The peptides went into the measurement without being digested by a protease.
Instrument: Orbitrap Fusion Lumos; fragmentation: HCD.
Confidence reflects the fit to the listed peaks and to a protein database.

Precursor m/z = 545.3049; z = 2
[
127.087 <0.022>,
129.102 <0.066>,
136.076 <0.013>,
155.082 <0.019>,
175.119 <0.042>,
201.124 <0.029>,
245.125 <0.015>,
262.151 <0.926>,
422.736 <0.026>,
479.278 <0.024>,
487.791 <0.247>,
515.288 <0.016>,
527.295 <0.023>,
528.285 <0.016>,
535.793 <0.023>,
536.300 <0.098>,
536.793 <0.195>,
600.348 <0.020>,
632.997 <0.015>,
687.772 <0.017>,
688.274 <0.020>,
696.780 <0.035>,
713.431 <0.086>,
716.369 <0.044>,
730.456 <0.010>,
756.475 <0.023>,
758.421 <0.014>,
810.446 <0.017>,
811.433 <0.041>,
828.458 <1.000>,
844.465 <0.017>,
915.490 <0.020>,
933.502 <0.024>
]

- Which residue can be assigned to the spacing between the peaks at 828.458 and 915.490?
  The gap is 87.032, which matches serine (S), residue mass 87.032.

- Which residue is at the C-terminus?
  Arginine (R).

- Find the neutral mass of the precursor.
  From (m/z − 1.00728) × 2 we get 1088.595 Da.

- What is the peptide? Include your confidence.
  DLKSRLDSR
Probability correct: 0.99

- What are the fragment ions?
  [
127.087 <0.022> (unknown),
129.102 <0.066> (unknown),
136.076 <0.013> (unknown),
155.082 <0.019> (unknown),
175.119 <0.042> (y1),
201.124 <0.029> (a2),
245.125 <0.015> (y2-NH3),
262.151 <0.926> (y2),
422.736 <0.026> (y7-NH3(2+)),
479.278 <0.024> (y8-NH3(2+)),
487.791 <0.247> (y8(2+)),
515.288 <0.016> (unknown),
527.295 <0.023> (unknown),
528.285 <0.016> (unknown),
535.793 <0.023> (unknown),
536.300 <0.098> (prec-H2O(2+)),
536.793 <0.195> (prec-NH3(2+)),
600.348 <0.020> (b5),
632.997 <0.015> (unknown),
687.772 <0.017> (unknown),
688.274 <0.020> (unknown),
696.780 <0.035> (unknown),
713.431 <0.086> (b6),
716.369 <0.044> (y6-NH3),
730.456 <0.010> (unknown),
756.475 <0.023> (unknown),
758.421 <0.014> (unknown),
810.446 <0.017> (b7-H2O),
811.433 <0.041> (b7-NH3),
828.458 <1.000> (b7),
844.465 <0.017> (y7-NH3),
915.490 <0.020> (b8),
933.502 <0.024> (unknown)
]